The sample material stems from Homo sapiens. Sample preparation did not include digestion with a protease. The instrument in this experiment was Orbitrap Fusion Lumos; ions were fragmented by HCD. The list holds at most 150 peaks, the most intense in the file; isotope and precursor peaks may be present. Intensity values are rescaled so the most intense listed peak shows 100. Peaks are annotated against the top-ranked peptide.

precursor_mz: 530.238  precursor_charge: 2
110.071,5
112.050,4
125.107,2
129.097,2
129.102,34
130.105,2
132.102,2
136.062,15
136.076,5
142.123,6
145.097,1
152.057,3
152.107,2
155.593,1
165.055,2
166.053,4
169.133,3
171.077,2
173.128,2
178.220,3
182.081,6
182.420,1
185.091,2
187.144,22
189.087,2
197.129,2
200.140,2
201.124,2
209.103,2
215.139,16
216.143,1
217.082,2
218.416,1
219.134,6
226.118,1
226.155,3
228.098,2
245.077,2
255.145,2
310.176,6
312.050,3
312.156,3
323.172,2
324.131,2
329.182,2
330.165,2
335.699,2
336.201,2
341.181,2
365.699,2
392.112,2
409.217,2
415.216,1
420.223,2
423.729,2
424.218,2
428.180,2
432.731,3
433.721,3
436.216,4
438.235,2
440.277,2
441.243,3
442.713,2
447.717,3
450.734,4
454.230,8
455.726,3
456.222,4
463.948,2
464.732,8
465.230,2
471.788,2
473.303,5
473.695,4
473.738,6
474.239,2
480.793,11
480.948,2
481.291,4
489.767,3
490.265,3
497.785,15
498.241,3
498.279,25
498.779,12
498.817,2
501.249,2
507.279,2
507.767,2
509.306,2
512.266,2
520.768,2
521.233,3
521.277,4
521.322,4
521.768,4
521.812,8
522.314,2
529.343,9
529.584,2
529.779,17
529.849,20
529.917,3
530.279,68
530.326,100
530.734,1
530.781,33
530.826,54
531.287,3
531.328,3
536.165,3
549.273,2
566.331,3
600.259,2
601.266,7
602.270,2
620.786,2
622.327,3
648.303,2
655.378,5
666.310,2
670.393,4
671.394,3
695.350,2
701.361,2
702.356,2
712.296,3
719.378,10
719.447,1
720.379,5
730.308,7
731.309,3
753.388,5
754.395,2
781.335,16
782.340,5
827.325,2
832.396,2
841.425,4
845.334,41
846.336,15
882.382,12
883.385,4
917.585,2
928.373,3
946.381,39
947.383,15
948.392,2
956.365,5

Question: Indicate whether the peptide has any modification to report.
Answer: Yes. On the peptide: oxidation on M5.

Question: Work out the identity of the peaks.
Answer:
182.081 → y1+
310.176 → y2+
454.230 → y4+
601.266 → y5+
730.308 → y6+
845.334 → y7+
946.381 → y8+
473.695 → y8++
215.139 → b2+
330.165 → b3+
436.216 → y4-H2O+
666.310 → y6-CH4SO+
712.296 → y6-H2O+
781.335 → y7-CH4SO+
827.325 → y7-H2O+
882.382 → y8-CH4SO+
928.373 → y8-H2O+
197.129 → b2-H2O+
312.156 → b3-H2O+
187.144 → a2+
498.241 → p-CH4SO++
521.233 → p-H2O++
392.112 → int DEM(ox)
136.076 → Imm-Y
216.143 → b2+ iso1
602.270 → y5+ iso1
731.309 → y6+ iso1
782.340 → y7-CH4SO+ iso1
846.336 → y7+ iso1
883.385 → y8-CH4SO+ iso1
947.383 → y8+ iso1
948.392 → y8+ iso2

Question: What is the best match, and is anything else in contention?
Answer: LTDEM(ox)GSKY
Confidence: 99%

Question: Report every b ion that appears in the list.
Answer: b2 and b3.